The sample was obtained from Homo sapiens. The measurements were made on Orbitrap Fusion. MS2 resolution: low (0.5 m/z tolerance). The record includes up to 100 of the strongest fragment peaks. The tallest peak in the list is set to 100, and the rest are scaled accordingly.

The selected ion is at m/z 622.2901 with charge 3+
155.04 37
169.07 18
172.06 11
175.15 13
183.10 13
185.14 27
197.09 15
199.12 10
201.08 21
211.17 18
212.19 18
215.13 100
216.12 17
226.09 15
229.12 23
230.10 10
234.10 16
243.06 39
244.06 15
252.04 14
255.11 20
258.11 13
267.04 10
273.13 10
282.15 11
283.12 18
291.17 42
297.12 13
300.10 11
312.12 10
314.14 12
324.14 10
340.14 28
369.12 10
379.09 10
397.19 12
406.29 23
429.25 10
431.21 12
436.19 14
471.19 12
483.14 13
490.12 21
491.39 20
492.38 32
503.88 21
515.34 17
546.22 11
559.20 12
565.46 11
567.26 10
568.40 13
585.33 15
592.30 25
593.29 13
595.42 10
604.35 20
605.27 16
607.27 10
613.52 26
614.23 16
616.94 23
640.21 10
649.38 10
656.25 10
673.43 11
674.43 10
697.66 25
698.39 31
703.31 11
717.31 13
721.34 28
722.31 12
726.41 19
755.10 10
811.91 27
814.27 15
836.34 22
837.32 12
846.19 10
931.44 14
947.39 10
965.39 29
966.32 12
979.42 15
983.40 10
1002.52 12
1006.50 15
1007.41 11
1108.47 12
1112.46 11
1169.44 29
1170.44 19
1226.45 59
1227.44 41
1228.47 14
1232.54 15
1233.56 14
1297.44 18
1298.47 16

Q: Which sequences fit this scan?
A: {"LEGGGGPAGGFEDEGEDK(+8.01)K(+8.01)": "99%"}

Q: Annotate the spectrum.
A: 155.04 is y1 | 291.17 is y2 | 406.29 is y3 | 592.30 is y5 | 721.34 is y6 | 836.34 is y7 | 965.39 is y8 | 1112.46 is y9 | 1169.44 is y10 | 585.33 is y10 2+ | 1226.45 is y11 | 1297.44 is y12 | 649.38 is y12 2+ | 726.41 is y14 2+ | 811.91 is y17 2+ | 243.06 is b2 | 300.10 is b3 | 471.19 is b6 | 515.34 is b12 2+ | 273.13 is y2-H2O | 703.31 is y6-H2O | 947.39 is y8-H2O | 215.13 is a2 | 722.31 is y6 isotope | 837.32 is y7 isotope | 966.32 is y8 isotope | 1170.44 is y10 isotope | 1227.44 is y11 isotope | 1298.47 is y12 isotope

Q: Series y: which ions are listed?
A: y1, y2, y3, y5, y6, y7, y8, y9, y10, y11, y12, y14 and y17.

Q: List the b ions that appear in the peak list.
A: b2, b3, b6 and b12.